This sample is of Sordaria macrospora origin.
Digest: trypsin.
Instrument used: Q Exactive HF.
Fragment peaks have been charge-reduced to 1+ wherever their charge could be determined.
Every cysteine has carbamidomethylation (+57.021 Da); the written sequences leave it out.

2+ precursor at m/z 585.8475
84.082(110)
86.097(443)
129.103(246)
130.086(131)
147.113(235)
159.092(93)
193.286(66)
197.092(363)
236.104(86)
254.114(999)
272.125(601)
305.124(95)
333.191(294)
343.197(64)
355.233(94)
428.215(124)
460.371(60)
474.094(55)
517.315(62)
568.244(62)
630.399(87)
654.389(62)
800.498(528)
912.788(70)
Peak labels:
ion	m/z
y1 +K	147.113
y2 +W	333.191
y4 +AL	517.315
y5 +L	630.399
y7 +GL	800.498
b3 +(+27.99)-VSG	272.125
b5 +VG	428.215
b7 +LL	654.389
y1-H2O	129.103
y1-NH3	130.086
b2-H2O	197.092
b3-H2O	254.114
GLLA internal	355.233
imm(K-NH3)	84.082
imm(L/I)	86.097
imm(W)	159.092
Putative peptide: (+27.99)-VSGVGLLALWK
Conf.: 90%
Modified residues: formylation on the N-terminus; Elemental formula: C56H91N13O14; Error: -0.3 ppm; Backbone bonds with an ion: 7 of 10; Species: Sordaria macrospora; Order not shown by the fragments: V1-G3, A8-L9